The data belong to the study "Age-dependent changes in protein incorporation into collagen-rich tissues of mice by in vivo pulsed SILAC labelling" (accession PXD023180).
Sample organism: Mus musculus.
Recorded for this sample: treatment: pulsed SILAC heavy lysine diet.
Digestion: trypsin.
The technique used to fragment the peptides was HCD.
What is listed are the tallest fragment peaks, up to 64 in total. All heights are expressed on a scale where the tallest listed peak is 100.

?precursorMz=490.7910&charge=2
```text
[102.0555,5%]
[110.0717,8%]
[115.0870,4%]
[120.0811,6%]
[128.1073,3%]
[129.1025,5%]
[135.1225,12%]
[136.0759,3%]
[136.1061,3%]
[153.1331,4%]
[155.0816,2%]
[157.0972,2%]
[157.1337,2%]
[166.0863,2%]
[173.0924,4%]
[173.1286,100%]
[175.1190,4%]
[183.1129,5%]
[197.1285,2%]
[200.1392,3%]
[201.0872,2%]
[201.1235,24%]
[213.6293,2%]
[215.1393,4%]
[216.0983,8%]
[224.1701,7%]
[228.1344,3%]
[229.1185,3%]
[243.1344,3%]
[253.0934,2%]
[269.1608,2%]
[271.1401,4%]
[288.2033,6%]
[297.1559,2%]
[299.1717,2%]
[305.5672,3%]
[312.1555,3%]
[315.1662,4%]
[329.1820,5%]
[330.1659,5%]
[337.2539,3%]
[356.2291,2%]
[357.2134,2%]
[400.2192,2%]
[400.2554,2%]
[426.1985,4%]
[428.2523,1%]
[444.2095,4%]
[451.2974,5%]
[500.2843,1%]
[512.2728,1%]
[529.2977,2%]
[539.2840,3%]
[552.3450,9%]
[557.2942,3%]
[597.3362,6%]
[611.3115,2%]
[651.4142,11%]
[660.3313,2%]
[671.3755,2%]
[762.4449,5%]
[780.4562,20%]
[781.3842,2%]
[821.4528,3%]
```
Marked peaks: 102.06 imm(E), 135.12 y1-H2O, 136.11 y1-NH3, 153.13 y1, 173.13 a2, 183.11 b2-H2O, 200.14 NI-CO internal, 201.12 b2, 215.14 LE-CO internal, 216.10 TN internal, 224.17 y2, 228.13 NI internal, 229.12 EV internal, 243.13 LE internal, 297.16 VTN-H2O internal, 299.17 NIA internal, 312.16 b3-H2O, 315.17 VTN internal, 329.18 TNI internal, 330.17 b3, 337.25 y3, 400.22 TNIA internal, 428.25 VTNI internal, 444.21 EVTN internal, 451.30 y4, 512.27 b5-H2O, 552.35 y5, 651.41 y6, 762.44 y7-H2O, 780.46 y7
Ranked matches: {"SLEVTNIAK[Label:13C(6)]": 0.99}
Chemical formula: C36[13C]6H75N11O15; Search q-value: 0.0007; Measured neutral mass: 979.567 Da; Order not shown by the fragments: S1-L2